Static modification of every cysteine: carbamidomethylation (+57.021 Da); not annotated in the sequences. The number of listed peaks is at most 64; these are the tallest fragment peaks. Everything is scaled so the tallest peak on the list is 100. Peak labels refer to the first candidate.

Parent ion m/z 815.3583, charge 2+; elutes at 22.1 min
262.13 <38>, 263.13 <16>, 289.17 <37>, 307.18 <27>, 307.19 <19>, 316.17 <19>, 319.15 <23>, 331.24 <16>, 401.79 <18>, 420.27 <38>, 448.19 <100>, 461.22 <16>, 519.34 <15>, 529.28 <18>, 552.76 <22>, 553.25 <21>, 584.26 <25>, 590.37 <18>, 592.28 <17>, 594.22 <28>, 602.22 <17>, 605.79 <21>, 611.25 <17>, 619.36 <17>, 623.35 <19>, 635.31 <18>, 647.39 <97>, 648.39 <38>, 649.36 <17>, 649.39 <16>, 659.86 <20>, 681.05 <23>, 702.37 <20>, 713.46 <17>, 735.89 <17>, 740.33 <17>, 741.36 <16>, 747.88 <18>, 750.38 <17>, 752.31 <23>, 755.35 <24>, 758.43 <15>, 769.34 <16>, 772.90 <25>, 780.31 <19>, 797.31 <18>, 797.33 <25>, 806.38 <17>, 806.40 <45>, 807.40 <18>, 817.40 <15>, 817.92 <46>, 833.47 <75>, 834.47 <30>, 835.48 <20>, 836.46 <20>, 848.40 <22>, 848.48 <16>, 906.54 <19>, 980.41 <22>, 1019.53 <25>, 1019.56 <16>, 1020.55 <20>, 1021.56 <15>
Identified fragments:
y2+: 307.18
y3+: 420.27
y4+: 519.34
y5+: 590.37
y6+: 647.39
y7+: 833.47
y8+: 1019.53
b2+: 262.13
b3+: 319.15
b4+: 448.19
b5+: 611.25
b6+: 797.33
y2-H2O+: 289.17
parent-H2O++: 806.40
y6+ isotope: 648.39
y7+ isotope: 834.47
Proposed peptide: CTGEYWWGAVLCK - firm, 99%
Modified residues: only the fixed ones
Theoretical neutral mass: 1628.7116 Da
Backbone bonds with an ion: 10 of 12
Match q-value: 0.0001
Taxon: Saccharomyces cerevisiae
Observed mass: 1628.702 Da
Order not fixed by the main ion series: C1-T2, C12-K13

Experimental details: The sample comes from Saccharomyces cerevisiae. The peptides result from digestion with trypsin. Expect fragment mass errors of up to 0.5 m/z.